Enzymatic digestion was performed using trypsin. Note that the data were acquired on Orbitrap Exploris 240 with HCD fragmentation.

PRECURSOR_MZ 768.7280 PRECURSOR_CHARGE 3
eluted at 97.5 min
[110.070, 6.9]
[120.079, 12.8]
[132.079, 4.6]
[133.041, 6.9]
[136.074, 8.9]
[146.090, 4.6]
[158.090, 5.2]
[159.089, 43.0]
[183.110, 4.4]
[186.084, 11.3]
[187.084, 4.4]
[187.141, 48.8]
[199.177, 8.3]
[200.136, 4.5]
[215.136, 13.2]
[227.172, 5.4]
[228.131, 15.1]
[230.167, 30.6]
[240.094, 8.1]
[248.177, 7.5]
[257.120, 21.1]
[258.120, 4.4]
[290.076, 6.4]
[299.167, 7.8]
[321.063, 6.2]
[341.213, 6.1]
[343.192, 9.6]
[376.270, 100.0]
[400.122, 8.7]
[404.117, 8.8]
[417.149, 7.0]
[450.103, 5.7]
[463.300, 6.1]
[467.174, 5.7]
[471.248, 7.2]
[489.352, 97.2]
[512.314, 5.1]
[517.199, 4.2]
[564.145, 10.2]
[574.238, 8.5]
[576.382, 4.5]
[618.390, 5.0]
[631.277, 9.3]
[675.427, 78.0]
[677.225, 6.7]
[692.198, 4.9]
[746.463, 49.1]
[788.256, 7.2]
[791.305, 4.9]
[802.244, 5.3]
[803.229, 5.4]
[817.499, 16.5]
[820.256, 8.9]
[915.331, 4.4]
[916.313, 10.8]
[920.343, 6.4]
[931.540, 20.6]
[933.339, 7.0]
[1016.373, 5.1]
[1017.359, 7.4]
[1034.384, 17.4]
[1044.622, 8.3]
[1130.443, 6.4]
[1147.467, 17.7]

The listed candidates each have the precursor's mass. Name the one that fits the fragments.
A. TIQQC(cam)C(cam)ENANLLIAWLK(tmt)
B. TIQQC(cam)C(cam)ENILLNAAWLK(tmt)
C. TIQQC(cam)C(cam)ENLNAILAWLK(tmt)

Option B. Counting the matched b and y ions gives 11 for A, 15 for B and 12 for C.

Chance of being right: 0.99
Peak identities:
mz,ion
376.270,y1 +K(tmt)
489.352,y2 +L
675.427,y3 +W
746.463,y4 +A
817.499,y5 +A
931.540,y6 +N
1044.622,y7 +L
215.136,b2 +TI
343.192,b3 +Q
471.248,b4 +Q
631.277,b5 +C(cam)
791.305,b6 +C(cam)
920.343,b7 +E
1034.384,b8 +N
1147.467,b9 +I
1016.373,b8-H2O
1017.359,b8-NH3
1130.443,b9-NH3
187.141,a2
158.090,int NA-CO
186.084,int NA
199.177,int IL-CO
200.136,int NI-CO
227.172,int IL
228.131,int NI
257.120,int QQ
258.120,int AW
290.076,int C(cam)E
299.167,int LNA
321.063,int C(cam)C(cam)
341.213,int NIL
404.117,int C(cam)EN
417.149,int QQC(cam)
450.103,int C(cam)C(cam)E
517.199,int C(cam)ENI
564.145,int C(cam)C(cam)EN
133.041,Imm-C(cam)
159.089,Imm-W
230.167,whole tag